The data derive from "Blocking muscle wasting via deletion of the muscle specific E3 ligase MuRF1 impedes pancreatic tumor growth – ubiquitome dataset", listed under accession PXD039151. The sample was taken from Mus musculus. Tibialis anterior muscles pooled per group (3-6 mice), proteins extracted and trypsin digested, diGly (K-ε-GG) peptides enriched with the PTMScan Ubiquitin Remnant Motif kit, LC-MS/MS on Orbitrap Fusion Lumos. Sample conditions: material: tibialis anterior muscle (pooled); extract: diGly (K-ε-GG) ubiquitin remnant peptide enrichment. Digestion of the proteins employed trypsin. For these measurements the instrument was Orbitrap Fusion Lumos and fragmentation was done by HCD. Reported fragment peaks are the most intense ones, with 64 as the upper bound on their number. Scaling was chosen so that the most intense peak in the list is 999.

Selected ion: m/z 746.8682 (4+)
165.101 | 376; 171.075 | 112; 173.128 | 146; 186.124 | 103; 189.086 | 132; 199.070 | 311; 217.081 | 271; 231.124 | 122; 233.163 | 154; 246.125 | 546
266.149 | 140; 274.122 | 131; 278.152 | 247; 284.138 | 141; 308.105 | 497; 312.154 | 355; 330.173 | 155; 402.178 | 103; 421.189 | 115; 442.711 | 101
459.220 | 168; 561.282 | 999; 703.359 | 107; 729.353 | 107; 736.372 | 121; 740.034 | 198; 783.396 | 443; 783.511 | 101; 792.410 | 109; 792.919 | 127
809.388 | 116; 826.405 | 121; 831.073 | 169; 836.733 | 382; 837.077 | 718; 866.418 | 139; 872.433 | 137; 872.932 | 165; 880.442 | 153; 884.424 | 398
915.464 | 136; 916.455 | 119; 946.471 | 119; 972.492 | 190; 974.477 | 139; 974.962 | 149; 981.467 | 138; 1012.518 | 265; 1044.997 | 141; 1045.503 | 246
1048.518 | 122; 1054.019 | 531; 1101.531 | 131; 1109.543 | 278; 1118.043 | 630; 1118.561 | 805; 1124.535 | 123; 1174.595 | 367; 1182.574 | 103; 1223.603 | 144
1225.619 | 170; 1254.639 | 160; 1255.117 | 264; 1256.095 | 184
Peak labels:
  278.152 y2
  561.282 y4
  884.424 y6
  442.711 y6++
  1012.518 y7
  1225.619 y9
  915.464 y14++
  972.492 y15++
  1054.019 y16++
  1118.043 y17++
  1174.595 y18++
  783.396 y18+++
  836.733 y19+++
  217.081 b2
  1045.503 y16-NH3++
  1109.543 y17-NH3++
  199.070 b2-H2O
  312.154 b3-H2O
  459.220 b4-H2O
  189.086 a2
  246.125 internal-C(+57.02)I-CO
  274.122 internal-C(+57.02)I
  284.138 internal-WP
  308.105 internal-FC(+57.02)
  402.178 internal-C(+57.02)IQ
  421.189 internal-IFC(+57.02)
Sequences that fit: {"ESIFC(+57.02)IQYNVRAFMNVKHWPWMK": "99%"}
Theoretical neutral mass: 2983.4448 Da | Intensity explained: 55% | Cleavages seen: 12 of 22 | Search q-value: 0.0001 | Observed mass: 2983.444 Da | Order not shown by the fragments: E1-S2, I3-F4, V10-M14, N15-V16, H18-W19, P20-W21, M22-K23